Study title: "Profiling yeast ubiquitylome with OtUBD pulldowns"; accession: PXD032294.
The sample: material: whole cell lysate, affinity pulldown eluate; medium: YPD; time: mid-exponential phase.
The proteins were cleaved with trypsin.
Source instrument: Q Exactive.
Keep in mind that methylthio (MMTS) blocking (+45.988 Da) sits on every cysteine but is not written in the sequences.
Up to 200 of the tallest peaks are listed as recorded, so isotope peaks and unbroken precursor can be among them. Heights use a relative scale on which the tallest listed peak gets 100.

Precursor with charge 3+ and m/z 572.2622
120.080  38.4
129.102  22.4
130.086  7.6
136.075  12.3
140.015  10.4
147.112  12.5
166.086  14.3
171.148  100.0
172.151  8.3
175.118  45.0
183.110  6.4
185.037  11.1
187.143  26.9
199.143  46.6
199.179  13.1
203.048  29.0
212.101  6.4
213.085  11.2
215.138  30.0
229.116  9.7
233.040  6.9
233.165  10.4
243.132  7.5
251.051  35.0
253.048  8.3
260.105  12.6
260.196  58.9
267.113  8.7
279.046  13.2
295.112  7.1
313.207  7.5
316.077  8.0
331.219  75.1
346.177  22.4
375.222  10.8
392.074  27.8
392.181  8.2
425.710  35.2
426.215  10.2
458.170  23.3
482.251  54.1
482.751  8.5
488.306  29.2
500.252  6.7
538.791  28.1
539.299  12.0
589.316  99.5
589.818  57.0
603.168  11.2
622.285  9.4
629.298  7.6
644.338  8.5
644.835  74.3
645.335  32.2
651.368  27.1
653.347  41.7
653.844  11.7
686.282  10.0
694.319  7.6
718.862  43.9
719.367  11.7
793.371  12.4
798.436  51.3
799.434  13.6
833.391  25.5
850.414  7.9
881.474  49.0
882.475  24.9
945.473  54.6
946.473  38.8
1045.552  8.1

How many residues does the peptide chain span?
14 amino acid residues.

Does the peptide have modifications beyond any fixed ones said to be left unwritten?
The answer is no.

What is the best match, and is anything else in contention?
ECMQTLLGFEADRR 99%

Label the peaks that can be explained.
120.080 is immonium F | 175.118 is y1 | 187.143 is int(TL-CO) | 215.138 is int(TL) | 251.051 is a2 | 260.105 is int(MQ) | 279.046 is b2 | 313.207 is y2-H2O | 331.219 is y2 | 392.074 is b3-H2O | 425.710 is y7²⁺ | 426.215 is y7²⁺ 13C | 482.251 is y8²⁺ | 482.751 is y8²⁺ 13C | 500.252 is y4-NH3 | 538.791 is y9²⁺ | 589.316 is y10²⁺ | 589.818 is y10²⁺ 13C | 629.298 is y5-NH3 | 644.338 is y11-H2O²⁺ | 644.835 is y11-NH3²⁺ | 645.335 is y11-NH3²⁺ 13C | 653.347 is y11²⁺ | 653.844 is y11²⁺ 13C | 718.862 is y12²⁺ | 719.367 is y12²⁺ 13C | 793.371 is y13²⁺ | 833.391 is y7-NH3 | 850.414 is y7

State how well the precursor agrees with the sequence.
The expected m/z is 572.2618, making the error +0.6 ppm.

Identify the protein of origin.
V-type proton ATPase subunit d (VMA6, P32366), residues 206 to 219.

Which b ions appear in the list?
b2.